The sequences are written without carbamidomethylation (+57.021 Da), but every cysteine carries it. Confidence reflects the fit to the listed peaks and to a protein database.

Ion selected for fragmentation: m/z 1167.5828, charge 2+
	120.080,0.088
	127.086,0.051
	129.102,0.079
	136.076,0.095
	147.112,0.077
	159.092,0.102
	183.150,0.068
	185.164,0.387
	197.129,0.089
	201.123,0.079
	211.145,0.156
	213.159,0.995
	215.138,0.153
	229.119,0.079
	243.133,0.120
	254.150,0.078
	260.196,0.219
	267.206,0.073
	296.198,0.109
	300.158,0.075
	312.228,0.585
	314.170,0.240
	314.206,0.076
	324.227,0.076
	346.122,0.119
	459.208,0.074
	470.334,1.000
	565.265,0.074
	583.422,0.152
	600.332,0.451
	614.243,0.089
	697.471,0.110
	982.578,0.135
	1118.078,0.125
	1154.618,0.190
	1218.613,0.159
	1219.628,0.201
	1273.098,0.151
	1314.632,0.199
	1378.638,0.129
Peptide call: VLVITEDWCGDAM(+15.99)MNLPILK, 50% / VLVITEDWCGDAMM(+15.99)NLPILK, 40%
The site of the modification is ambiguous.
Peak annotations (best match):
470.33: y4
213.16: b2
312.23: b3
185.16: a2
260.20: y2
1154.62: y11-CH4SO
1218.61: y11
211.15: internal-LP
215.14: internal-IT
583.42: y5
982.58: y9-CH4SO
1378.64: y12
346.12: internal-TED
697.47: y6
296.20: internal-VIT-H2O
159.09: W immonium
197.13: internal-IT-H2O
129.10: y1-H2O
147.11: y1
314.21: internal-VIT
324.23: internal-LPI
459.21: internal-ITED
183.15: internal-LP-CO

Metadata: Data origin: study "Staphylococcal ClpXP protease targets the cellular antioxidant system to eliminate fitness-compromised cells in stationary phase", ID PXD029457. Organism of origin: Staphylococcus aureus. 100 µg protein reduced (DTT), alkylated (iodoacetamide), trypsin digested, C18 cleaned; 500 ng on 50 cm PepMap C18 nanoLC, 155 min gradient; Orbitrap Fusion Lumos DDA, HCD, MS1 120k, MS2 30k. Proteins were cut into peptides with trypsin. MS used: Orbitrap Fusion Lumos.